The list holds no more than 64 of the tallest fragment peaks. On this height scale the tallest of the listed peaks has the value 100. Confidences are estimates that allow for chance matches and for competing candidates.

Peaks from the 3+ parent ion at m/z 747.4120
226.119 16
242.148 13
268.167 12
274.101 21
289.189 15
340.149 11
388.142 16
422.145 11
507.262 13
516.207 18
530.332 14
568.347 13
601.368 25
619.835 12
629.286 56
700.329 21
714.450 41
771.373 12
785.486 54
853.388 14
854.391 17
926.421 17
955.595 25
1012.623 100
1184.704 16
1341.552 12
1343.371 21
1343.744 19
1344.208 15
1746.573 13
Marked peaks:
  289.189 y3
  530.332 y6
  601.368 y7
  714.450 y8
  785.486 y9
  955.595 y11
  1012.623 y12
  1184.704 y14
  274.101 b2
  388.142 b3
  516.207 b5
  629.286 b6
  700.329 b7
  771.373 b8
  854.391 b9-H2O
  926.421 b10-NH3
  242.148 int(AGI)
Assignment: (cam)-SENAGIAATAITAGGIALAAAVAAK, probability 65% or SE(cam)NAGIAATAITAGGIALAAAVAAK, probability 5% or something unlisted, probability 30%
Precursor neutral mass: 2239.214 Da

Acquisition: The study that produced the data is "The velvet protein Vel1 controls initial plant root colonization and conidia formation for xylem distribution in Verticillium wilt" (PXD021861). The biological source of the sample is Verticillium dahliae JR2. The sample: strain: JR2; material: mycelium; medium: potato dextrose medium; time: 72 h growth; extract: GFP-Trap affinity pull-down. Protein cleavage by trypsin. Data were collected on Q Exactive HF. Where isotope peaks gave a fragment's charge, it was converted to its singly charged m/z.